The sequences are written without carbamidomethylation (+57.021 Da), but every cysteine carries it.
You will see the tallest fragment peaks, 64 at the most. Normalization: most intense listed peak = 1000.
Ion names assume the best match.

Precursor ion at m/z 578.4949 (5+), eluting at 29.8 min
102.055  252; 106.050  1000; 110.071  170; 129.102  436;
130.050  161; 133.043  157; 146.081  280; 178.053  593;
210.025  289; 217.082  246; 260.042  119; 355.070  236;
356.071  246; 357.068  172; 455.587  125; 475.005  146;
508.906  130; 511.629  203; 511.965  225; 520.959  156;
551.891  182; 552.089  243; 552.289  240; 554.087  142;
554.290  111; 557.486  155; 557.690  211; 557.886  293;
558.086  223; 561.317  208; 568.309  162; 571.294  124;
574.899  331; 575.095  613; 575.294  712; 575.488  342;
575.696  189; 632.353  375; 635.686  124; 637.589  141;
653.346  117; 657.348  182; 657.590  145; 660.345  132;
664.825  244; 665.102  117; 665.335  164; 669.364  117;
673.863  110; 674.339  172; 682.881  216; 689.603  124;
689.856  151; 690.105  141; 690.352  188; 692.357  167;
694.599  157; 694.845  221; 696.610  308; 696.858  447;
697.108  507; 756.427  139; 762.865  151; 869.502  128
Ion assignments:
  102.055 Imm-E
  106.050 y1
  110.071 Imm-H
  133.043 Imm-C(cam)
  217.082 y2-H2O
  455.587 b11^3+
  508.906 y13^3+
  520.959 b13^3+
  568.309 b9^2+
  574.899 parent-H2O^5+
  575.095 parent-NH3^5+
  575.294 parent-NH3^5+ M+1
  632.353 b10^2+
  635.686 b16^3+
  657.348 b5
  673.863 b11-H2O^2+
  682.881 b11^2+
  756.427 b6
  762.865 y13^2+
  869.502 b7
ID: LNRLCVLHEKTPVSEKVTKCCTES
ID confidence: strong
PTMs: only the fixed ones; Chemical formula: C120H206N36O40S3; Error: +0.9 ppm; Matched intensity: 37%; Cleavages seen: 9 of 23; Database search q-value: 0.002; Protein: Albumin (ALB, P02769); Residues: 480-503; Organism: Bos taurus

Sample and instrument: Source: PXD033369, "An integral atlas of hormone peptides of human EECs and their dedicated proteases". Organism(s): Homo sapiens. Experimental condition: genotype: wild type. No digest: the peptides were measured without adding a protease. Instrument used: Orbitrap Exploris 480.